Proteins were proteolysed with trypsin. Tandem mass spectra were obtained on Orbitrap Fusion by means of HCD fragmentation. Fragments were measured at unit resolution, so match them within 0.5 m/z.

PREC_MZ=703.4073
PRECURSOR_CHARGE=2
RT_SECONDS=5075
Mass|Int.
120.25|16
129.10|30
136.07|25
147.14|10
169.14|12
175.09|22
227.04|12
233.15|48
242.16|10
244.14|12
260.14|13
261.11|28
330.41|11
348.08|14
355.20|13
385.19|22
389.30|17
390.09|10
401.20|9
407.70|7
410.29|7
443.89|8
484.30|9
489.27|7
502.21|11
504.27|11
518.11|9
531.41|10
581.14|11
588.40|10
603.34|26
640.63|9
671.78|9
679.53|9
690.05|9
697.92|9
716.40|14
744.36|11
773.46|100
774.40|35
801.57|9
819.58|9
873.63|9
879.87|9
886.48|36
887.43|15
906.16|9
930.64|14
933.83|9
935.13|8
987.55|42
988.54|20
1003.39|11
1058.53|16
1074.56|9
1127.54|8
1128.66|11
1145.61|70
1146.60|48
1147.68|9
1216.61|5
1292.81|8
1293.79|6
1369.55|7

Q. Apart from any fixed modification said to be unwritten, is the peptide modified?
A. None to report.

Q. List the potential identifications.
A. IFSATLGLVDITR, probability 99%

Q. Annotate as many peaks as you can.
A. y7 773.46 | y11 1145.61 | a2 233.15 | y11 iso1 1146.60 | y9 987.55 | y8 886.48 | y7 iso1 774.40 | b2 261.11 | y5 603.34 | y1 175.09 | y9 iso1 988.54 | y3 389.30 | y10 1058.53 | y8 iso1 887.43 | b3 348.08 | y6 716.40 | b5-H2O 502.21 | y4 504.27 | b4-H2O 401.20 | y8^2 443.89 | y12 1292.81 | y12 iso1 1293.79